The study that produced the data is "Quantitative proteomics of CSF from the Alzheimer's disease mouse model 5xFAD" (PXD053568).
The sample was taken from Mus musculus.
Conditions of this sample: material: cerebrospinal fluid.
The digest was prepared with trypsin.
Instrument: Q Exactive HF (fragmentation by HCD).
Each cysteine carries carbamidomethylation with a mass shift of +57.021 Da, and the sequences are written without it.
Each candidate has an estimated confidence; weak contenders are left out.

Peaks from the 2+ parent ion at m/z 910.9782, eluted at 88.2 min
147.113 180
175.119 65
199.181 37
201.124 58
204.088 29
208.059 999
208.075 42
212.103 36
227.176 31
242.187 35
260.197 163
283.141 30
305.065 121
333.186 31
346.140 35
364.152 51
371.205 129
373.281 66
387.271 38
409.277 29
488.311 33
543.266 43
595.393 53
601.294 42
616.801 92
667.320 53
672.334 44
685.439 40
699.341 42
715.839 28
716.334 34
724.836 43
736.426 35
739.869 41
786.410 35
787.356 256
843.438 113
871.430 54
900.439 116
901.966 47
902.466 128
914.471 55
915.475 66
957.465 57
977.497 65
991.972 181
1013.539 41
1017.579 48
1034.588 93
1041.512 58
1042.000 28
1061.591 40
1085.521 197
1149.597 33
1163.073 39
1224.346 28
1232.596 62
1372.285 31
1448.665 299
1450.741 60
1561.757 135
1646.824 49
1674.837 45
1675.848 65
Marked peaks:
- y1, 147.11
- int. II-28, 199.18
- int. II, 227.18
- y2-18, 242.19
- y2, 260.20
- int. FTD-18, 346.14
- int. FTD, 364.15
- b3, 371.21
- y3, 373.28
- y4, 488.31
- b10^2, 543.27
- b5, 601.29
- b11^2, 616.80
- b12^2, 667.32
- b6, 672.33
- b13-18^2, 715.84
- b13^2, 724.84
- y6, 736.43
- b7, 787.36
- b8, 900.44
- prec-18^2, 901.97
- prec-17^2, 902.47
- b9, 957.47
- y9, 1034.59
- b10, 1085.52
- b11, 1232.60
- b13, 1448.67
- y13, 1450.74
- b14, 1561.76
- y15-18, 1646.82
- b15, 1674.84
- b15 13C, 1675.85
Ranking: {"RVDTEADLGQFTDIIK": 0.99}
Modified residues: none
Explained intensity: 51%
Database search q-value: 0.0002
Protein match: Monocyte differentiation antigen CD14 (Cd14, P10810)
Location: 68-83
Protein's organism: Mus musculus
Observed mass: 1819.942 Da